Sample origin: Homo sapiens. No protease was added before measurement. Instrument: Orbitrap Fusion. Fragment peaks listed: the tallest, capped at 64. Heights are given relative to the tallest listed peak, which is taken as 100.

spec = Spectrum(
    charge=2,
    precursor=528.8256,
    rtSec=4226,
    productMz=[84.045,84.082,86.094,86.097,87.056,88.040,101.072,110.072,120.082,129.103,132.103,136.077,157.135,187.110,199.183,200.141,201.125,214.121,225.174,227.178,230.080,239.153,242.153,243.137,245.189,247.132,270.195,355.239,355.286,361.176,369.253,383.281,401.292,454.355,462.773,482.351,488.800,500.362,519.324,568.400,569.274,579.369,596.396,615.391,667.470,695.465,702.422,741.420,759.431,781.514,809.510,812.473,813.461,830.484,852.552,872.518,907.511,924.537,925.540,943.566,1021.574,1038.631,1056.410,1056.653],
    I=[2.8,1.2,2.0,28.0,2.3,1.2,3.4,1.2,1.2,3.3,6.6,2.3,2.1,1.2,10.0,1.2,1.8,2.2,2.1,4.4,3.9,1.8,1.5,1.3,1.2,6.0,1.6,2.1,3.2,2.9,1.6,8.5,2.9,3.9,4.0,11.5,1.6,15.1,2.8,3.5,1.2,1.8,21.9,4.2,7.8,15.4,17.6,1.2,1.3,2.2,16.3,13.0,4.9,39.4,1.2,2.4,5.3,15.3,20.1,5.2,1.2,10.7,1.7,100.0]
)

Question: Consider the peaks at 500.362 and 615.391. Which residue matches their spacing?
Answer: With a residue mass of 115.027, aspartate (D) matches the gap of 115.029.

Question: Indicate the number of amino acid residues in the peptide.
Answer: It has 9 residues.

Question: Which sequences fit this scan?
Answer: LLQSDVRLL - 99%

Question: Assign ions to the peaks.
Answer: 1056.653 = precursor, 830.484 = y7, 86.097 = immonium L/I, 702.422 = y6, 500.362 = y4, 812.473 = b7, 199.183 = a2, 132.103 = y1, 943.566 = y8, 813.461 = y7-NH3, 227.178 = b2, 615.391 = y5, 101.072 = immonium Q, 401.292 = y3, 84.045 = immonium Q-NH3, 355.239 = b3, 245.189 = y2, 88.040 = immonium D
Likely interfering peptide: RLIVNVNDL (2+), giving 247.132 = y2, 270.195 = b2, 361.176 = y3, 383.281 = b3, 482.351 = b4, 596.396 = b5, 695.465 = b6, 809.510 = b7, 924.537 = b8